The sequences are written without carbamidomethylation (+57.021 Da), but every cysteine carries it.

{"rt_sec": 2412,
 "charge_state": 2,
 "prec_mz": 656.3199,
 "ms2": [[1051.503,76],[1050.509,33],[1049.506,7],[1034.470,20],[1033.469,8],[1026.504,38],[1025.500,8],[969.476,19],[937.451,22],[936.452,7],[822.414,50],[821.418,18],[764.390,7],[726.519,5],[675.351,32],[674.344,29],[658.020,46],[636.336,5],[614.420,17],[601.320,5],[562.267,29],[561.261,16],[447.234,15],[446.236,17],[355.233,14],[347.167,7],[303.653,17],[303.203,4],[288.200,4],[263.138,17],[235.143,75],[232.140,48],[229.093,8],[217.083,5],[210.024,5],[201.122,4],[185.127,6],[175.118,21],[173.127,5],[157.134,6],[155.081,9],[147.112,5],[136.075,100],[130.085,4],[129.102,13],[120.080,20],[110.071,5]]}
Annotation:
| m/z | ion |
|---|---|
| 175.118 | y1 +R |
| 232.140 | y2 +G |
| 347.167 | y3 +D |
| 446.236 | y4 +V |
| 561.261 | y5 +D |
| 674.344 | y6 +L |
| 821.418 | y7 +F |
| 1049.506 | y9 +NN |
| 263.138 | b2 +YV |
| 235.143 | a2 |
| 229.093 | internal NN |
| 120.080 | F immonium |
| 136.075 | Y immonium |
Interpretation: YVNNFLDVDGR
Assignment confidence: confident, 99%
Theoretical neutral mass: 1310.6255 Da
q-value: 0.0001
Protein: Efflux pump membrane transporter (VL15_09590, A0A0J6A2Y3)
Position in protein: 385-395
Residues the ladder does not order: Y1-V2

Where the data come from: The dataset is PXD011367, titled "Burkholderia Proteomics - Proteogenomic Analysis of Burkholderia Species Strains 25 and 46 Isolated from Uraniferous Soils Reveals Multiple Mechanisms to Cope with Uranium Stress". The biological material was derived from Burkholderia sp. H5.7(2011). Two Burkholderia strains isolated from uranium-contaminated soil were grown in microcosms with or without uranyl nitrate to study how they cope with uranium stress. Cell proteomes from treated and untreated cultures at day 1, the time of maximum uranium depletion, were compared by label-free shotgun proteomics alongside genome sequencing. Experimental condition: strain: SRS-46; genome: SAMN08567954; material: cells; treatment: untreated (no uranium); dose: 0 µM uranium; time: 1 day; medium: 4 M medium with 0.04% yeast extract. Proteins were digested with trypsin. Acquired on Q Exactive.